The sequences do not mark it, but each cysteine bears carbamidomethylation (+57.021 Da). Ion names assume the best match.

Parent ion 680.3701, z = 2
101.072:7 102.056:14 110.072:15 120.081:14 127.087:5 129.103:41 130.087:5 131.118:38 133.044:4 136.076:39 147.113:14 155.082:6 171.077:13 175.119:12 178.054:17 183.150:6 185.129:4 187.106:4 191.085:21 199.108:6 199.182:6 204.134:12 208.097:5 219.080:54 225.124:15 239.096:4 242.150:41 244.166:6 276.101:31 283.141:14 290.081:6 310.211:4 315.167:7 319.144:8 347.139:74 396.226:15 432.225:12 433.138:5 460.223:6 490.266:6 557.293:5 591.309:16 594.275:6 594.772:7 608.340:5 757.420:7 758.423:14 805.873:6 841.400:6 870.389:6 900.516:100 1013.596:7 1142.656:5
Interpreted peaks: 147.113 [y1 +K], 490.266 [y5], 591.309 [y6 +T], 900.516 [y9 +PLV], 1013.596 [y10 +I], 219.080 [b2 +M(ox)A], 276.101 [b3 +G], 347.139 [b4 +A], 460.223 [b5 +I], 129.103 [y1-H2O], 130.087 [y1-NH3], 155.082 [b2-CH4SO], 283.141 [b4-CH4SO], 396.226 [b5-CH4SO], 191.085 [a2], 319.144 [a4], 432.225 [a5], 185.129 [internal-AI], 242.150 [internal-GAI], 310.211 [internal-PLV], 101.072 [Q immonium]
Best hit: M(ox)AGAIPLVTAGSQK (confident, 99%)
Chemical formula: C58H102N16O19S
Explained intensity: 60%
Precursor neutral mass: 1358.726 Da

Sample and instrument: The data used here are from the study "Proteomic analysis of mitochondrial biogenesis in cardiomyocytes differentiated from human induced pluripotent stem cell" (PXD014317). The study covers Homo sapiens and Mus musculus. Experimental condition: material: iPSC-derived cardiomyocytes; time: day 39 of differentiation; extract: mitochondria-enriched protein extract. The proteins underwent trypsin digestion. The instrument in this experiment was Q Exactive.